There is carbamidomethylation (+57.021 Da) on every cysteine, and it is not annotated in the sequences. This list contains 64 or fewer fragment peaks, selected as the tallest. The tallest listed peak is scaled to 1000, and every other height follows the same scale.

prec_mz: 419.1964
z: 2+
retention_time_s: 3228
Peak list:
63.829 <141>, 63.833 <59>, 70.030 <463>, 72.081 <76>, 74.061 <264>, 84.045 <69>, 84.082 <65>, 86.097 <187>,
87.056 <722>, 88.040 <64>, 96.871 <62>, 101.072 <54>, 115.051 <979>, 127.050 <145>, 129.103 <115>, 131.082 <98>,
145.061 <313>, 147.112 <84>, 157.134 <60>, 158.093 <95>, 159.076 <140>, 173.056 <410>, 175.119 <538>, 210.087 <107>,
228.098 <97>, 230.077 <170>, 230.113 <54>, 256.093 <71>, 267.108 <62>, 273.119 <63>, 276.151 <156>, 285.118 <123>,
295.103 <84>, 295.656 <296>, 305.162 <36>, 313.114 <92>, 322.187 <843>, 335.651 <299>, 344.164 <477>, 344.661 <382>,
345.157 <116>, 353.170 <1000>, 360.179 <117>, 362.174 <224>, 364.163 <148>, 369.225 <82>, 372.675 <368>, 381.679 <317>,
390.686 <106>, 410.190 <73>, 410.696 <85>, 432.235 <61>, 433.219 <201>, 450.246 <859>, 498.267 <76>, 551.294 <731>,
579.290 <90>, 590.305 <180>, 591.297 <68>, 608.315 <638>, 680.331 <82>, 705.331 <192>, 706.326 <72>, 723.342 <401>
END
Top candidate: GGN(+0.98)GTQFR, probability 99%
Modified residues: deamidation on N3
Precursor mass error: +0.7 ppm
Share of listed intensity explained: 69%
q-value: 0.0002
Assigned peaks: 353.170 = y6-H2O 2+, 115.051 = b2, 450.246 = y3, 322.187 = y2, 551.294 = y4, 87.056 = a2, 608.315 = y5, 175.119 = y1, 173.056 = GN(+0.98) internal, 723.342 = y6, 381.679 = y7-H2O 2+, 145.061 = GN(+0.98)-CO internal, 295.656 = y5-H2O 2+, 74.061 = immonium T, 362.174 = y6 2+, 433.219 = y3-NH3, 705.331 = y6-H2O, 590.305 = y5-H2O, 230.077 = b3, 276.151 = y4 2+, 159.076 = GT internal, 390.686 = y7 2+, 131.082 = GT-CO internal, 158.093 = y1-NH3, 410.190 = parent-H2O 2+, 84.045 = immonium Q-NH3, 432.235 = y3-H2O, 101.072 = immonium Q, 230.113 = TQ internal, 305.162 = y2-NH3

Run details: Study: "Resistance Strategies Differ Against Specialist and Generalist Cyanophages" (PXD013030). Recorded for this sample: organism: Synechococcus; treatment: cyanophage infection. Protease used: trypsin. Fragmentation by HCD; spectra measured on Q Exactive.